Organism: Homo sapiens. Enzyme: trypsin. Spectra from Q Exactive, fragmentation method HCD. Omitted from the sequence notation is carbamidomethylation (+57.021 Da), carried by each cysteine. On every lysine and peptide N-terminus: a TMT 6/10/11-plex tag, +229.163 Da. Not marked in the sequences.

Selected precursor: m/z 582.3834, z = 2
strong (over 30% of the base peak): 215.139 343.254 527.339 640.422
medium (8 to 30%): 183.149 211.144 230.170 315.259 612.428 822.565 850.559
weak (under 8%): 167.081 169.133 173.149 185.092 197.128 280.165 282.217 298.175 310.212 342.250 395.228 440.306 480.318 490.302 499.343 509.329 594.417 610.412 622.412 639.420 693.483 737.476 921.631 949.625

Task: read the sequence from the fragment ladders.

The precursor appears at m/z 582.3834 with charge 2+; its neutral mass is 1162.752 Da.

Reading from the N-terminal end, the b series starts at a proton (1.007):
b1 343.254: +342.247 = L/I with the terminal +229.16
b2 440.306: +97.052 = P
b3 527.339: +87.033 = S
b4 640.422: +113.083 = L/I
b5 737.476: +97.054 = P
b6 850.559: +113.083 = L/I
b7 949.625: +99.066 = V
Whole peptide (MH+, less water) minus the last b ion: 196.12 = possibly P + V

Sequence with mass gaps: LPSLPLV[196.12]. Read L as L or I.

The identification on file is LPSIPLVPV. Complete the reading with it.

196.12: PV, 196.121 by calculation
Whole peptide: calculated 1162.753 Da, measured 1162.752.

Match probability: 0.99
Ions assigned:
m/z 215.139: y2
m/z 640.422: b4
m/z 343.254: b1
m/z 527.339: b3
m/z 230.170: cleaved tag
m/z 612.428: a4
m/z 850.559: b6
m/z 315.259: a1
m/z 822.565: a6
m/z 211.144: int(IP)
m/z 183.149: int(IP-28)
m/z 622.412: b4-18
m/z 509.329: b3-18
m/z 737.476: b5
m/z 499.343: a3
m/z 280.165: int(PSI-18)
m/z 440.306: b2
m/z 949.625: b7
m/z 395.228: int(PSIP)
m/z 310.212: int(PLV)
m/z 185.092: int(PS)
m/z 298.175: int(PSI)
m/z 921.631: a7
m/z 167.081: int(PS-18)
m/z 197.128: y2-18